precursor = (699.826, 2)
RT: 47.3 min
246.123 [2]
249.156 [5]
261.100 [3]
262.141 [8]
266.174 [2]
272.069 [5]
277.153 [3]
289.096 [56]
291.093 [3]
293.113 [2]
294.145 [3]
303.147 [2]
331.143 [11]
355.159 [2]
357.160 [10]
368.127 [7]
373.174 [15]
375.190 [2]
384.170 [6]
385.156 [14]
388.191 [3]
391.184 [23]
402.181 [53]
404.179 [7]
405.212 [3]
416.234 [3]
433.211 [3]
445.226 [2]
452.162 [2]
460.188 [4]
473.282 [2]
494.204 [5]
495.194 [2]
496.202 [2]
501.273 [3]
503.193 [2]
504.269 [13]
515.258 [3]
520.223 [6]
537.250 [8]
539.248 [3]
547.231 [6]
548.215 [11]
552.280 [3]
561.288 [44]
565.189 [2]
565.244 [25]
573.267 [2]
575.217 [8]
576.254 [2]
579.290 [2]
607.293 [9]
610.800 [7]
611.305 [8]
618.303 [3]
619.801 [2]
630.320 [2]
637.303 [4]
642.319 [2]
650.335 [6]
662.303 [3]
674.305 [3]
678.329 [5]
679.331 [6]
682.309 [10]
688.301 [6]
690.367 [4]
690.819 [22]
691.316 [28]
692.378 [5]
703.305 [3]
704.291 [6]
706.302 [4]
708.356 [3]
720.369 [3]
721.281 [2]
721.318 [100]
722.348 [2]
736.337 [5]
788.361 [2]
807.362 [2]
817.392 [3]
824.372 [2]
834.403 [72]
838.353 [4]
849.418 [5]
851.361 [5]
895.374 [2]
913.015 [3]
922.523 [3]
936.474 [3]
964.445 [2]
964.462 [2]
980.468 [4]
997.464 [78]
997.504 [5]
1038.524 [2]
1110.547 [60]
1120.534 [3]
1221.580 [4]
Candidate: C[Carbamidomethyl]QIYIC[Carbamidomethyl]GIEDK [50%]; C[Carbamidomethyl]QLYIC[Carbamidomethyl]GIEDK [50%]
Neutral mass: 1397.637 Da
Peak annotations (top candidate):
261.100: a2
262.141: y2
272.069: b2-NH3
277.153: internal-IY
289.096: b2
331.143: internal-IC[Carbamidomethyl]G
373.174: y3-H2O
384.170: b3-H2O
385.156: b3-NH3
391.184: y3
402.181: b3
405.212: internal-QIY
460.188: internal-C[Carbamidomethyl]GIE
494.204: internal-YIC[Carbamidomethyl]G
504.269: y4
537.250: a4
547.231: b4-H2O
548.215: b4-NH3
561.288: y5
565.244: b4
610.800: y10-H2O++
611.305: y10-H2O++ 13C
650.335: a5
678.329: b5
690.819: p-H2O++
691.316: p-NH3++
703.305: y6-H2O
704.291: y6-NH3
721.318: y6
834.403: y7
838.353: b6
895.374: b7
997.464: y8
1110.547: y9
1221.580: y10-NH3

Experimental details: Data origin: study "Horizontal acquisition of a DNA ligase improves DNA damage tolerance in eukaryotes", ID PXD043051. Derived from Adineta vaga. Experimental condition: material: whole animal soluble protein extract. Proteins were proteolysed with trypsin. Acquisition instrument: timsTOF Pro.